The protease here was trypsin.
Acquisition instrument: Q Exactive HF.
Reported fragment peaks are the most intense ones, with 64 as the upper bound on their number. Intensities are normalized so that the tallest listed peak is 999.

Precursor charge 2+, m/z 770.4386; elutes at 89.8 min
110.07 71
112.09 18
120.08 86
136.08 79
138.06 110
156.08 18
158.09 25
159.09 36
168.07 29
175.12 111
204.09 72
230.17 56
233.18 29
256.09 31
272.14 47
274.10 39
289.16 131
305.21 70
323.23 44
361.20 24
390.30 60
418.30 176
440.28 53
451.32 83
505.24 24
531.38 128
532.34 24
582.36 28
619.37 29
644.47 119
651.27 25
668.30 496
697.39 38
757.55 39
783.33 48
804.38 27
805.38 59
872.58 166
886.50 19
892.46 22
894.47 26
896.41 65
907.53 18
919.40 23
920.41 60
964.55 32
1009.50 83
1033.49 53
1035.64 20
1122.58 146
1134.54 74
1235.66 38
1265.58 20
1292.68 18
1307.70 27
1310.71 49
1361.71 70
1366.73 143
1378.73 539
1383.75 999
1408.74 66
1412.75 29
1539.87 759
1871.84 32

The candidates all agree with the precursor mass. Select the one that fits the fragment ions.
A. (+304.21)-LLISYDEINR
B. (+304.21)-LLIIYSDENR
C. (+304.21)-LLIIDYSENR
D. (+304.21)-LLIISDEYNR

(+304.21)-LLIIDYSENR, candidate C.

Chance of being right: 0.99
Fragment ions:
  112.09 imm R-NH3
  136.08 imm Y
  158.09 y1-NH3
  175.12 y1
  272.14 y2-NH3
  289.16 y2
  305.21 cleaved tag
  390.30 a1
  418.30 b1
  505.24 y4
  531.38 b2
  644.47 b3
  651.27 y5-NH3
  668.30 y5
  757.55 b4
  783.33 y6
  872.58 b5
  896.41 y7
  1009.50 y8
  1035.64 b6
  1122.58 y9
  1539.87 parent